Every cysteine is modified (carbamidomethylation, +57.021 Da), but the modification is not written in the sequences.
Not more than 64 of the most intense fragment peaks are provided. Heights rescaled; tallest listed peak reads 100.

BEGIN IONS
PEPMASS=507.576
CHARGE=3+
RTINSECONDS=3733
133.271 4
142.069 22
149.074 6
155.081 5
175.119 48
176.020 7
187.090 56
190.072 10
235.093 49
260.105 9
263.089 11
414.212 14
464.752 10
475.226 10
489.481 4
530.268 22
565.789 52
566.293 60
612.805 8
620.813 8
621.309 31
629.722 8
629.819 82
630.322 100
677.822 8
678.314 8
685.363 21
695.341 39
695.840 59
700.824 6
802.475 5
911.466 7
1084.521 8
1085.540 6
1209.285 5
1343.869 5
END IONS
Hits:
1) MMQAMSRPLNADR 0.99
Elemental formula: C60H105N21O19S3
Theoretical neutral mass: 1519.7058 Da
Intensity explained: 76%
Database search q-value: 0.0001
Precursor neutral mass: 1519.706 Da
Residues the ladder does not order: S6-R7, P8-L9, N10-D12
Explained peaks:
- y1, 175.119
- a2, 235.093
- MQ internal, 260.105
- b2, 263.089
- y8++, 464.752
- y4, 475.226
- y9++, 530.268
- y10++, 565.789
- y10++ 13C, 566.293
- y11-H2O++, 620.813
- y11-NH3++, 621.309
- y11++, 629.819
- y11++ 13C, 630.322
- y6, 685.363
- y12++, 695.341
- y12++ 13C, 695.840
- y8-NH3, 911.466

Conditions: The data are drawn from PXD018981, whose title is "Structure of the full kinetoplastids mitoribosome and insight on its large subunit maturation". Species in the dataset: Leishmania tarentolae and Trypanosoma cruzi cruzi. Protease for the digest: trypsin. Acquisition was done on Q Exactive.